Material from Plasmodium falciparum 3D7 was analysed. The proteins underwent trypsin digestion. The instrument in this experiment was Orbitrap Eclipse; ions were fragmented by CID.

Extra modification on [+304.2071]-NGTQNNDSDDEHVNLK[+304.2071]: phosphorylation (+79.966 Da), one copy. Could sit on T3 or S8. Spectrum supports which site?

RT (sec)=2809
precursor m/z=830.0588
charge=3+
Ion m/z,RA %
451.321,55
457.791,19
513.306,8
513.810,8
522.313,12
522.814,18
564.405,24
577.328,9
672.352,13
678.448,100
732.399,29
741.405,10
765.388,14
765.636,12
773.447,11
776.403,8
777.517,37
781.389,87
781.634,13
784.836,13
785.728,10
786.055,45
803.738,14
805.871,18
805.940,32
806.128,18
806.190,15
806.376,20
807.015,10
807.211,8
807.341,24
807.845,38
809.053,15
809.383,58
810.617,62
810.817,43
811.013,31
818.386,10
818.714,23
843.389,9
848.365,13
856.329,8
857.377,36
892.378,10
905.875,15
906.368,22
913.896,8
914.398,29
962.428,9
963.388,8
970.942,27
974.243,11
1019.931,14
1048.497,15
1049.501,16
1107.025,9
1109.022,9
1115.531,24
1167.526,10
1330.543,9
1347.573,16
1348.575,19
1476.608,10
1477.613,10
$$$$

The modification is assigned to S8: [+304.2071]-NGTQNNDS[+79.9663]DDEHVNLK[+304.2071]. Looking at b3+ at 577.328 and b7+ at 1048.497, the match is with S8, not with T3.

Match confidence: 98%
Fragment annotation:
ion	m/z
y1+	451.32
y2+	564.41
y3+	678.45
y4+	777.52
y5++	457.79
y6++	522.31
b3+	577.33
b7+	1048.50
b12++	856.33
y6-H2O++	513.31
b10-H3PO4+	1347.57
b11-H3PO4+	1476.61
b12-H3PO4++	807.34
b14-H3PO4++	913.90
y6-H2O++ isotope	513.81
b12-H3PO4++ isotope	807.85
b7+ isotope	1049.50
b10-H3PO4+ isotope	1348.58
b11-H3PO4+ isotope	1477.61